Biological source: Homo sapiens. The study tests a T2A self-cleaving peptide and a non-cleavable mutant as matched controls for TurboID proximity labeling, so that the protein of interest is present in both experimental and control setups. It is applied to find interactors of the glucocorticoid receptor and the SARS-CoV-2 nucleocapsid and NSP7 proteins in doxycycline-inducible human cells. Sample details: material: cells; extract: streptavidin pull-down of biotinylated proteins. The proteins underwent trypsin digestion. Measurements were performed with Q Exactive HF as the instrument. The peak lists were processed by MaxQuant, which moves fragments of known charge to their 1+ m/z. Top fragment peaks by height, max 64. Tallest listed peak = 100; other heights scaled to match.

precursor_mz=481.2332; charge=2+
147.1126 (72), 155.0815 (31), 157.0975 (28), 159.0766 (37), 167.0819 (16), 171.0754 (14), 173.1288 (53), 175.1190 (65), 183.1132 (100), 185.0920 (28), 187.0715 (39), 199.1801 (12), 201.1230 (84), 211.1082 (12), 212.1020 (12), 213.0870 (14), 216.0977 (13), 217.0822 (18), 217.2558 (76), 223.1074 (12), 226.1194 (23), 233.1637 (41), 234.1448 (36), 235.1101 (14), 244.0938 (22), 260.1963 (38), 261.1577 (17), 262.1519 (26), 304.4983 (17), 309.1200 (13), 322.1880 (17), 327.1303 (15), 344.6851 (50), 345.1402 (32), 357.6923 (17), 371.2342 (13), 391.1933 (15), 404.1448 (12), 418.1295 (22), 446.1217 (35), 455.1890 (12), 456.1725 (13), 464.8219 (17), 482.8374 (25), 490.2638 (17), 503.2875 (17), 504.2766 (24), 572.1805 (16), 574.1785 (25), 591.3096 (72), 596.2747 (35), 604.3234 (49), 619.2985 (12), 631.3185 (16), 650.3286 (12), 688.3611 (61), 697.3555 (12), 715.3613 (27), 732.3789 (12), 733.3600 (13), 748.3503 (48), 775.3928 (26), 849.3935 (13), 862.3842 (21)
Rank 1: GESPSLESR (confidence 99%)
Modifications: none | Molecular formula: C38H64N12O17 | Monoisotopic mass: 960.4512 Da | Precursor mass error: +0.6 ppm | Intensity explained: 23% | Source protein: Polyhomeotic-like protein 3 (PHC3, Q8NDX5) | Organism: Homo sapiens
Ion assignments: a2 (159.0766), y1 (175.1190), b2 (187.0715), y2 (262.1519), y6++ (344.6851), y3 (391.1933), y4 (504.2766), y5 (591.3096), y6 (688.3611), y7 (775.3928)